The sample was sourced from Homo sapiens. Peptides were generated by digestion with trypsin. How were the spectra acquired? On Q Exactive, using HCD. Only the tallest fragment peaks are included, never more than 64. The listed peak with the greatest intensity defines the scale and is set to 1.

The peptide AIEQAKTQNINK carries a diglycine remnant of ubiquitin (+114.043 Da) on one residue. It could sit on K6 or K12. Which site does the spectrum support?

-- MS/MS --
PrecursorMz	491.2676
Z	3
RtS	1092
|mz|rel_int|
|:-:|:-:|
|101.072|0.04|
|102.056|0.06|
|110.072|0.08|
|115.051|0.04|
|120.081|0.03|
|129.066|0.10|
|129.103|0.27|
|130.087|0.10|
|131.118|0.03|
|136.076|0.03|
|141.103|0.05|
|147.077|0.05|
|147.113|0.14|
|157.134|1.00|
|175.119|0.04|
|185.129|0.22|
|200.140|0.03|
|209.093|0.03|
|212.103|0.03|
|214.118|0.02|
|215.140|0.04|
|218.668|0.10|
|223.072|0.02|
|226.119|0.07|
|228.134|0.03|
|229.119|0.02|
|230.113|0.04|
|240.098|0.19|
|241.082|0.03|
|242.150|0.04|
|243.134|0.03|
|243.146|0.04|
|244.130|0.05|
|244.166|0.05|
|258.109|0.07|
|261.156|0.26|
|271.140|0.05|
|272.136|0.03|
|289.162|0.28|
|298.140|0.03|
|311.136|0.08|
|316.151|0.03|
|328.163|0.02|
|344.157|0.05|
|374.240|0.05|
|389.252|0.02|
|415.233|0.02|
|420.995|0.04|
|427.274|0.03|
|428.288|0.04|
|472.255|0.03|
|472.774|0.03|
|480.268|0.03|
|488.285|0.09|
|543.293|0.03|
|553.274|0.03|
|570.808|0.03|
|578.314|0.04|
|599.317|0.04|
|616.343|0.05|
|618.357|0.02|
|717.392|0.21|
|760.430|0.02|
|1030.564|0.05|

y1 at 147.113, y5 at 616.343 and y6 at 717.392 can be matched with the modification on K6, but not with it on K12. site: K6 | peptide: AIEQAK(gg)TQNINK.

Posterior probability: 99%
Explained peaks: 147.113: y1, 261.156: y2, 374.240: y3, 488.285: y4, 616.343: y5, 717.392: y6, 480.268: y7(2+), 1030.564: y8, 185.129: b2, 129.103: y1-H2O, 130.087: y1-NH3, 243.146: y2-H2O, 244.130: y2-NH3, 599.317: y5-NH3, 570.808: y9-H2O(2+), 157.134: a2, 200.140: NI-CO internal, 212.103: TQ-H2O internal, 215.140: IE-CO internal, 228.134: NI internal, 230.113: TQ internal, 240.098: EQ-H2O internal, 243.134: IE internal, 258.109: EQ internal, 344.157: TQN internal, 415.233: AK(gg)T internal, 472.255: K(gg)TQ internal, 543.293: QAK(gg)T internal, 101.072: imm Q, 102.056: imm E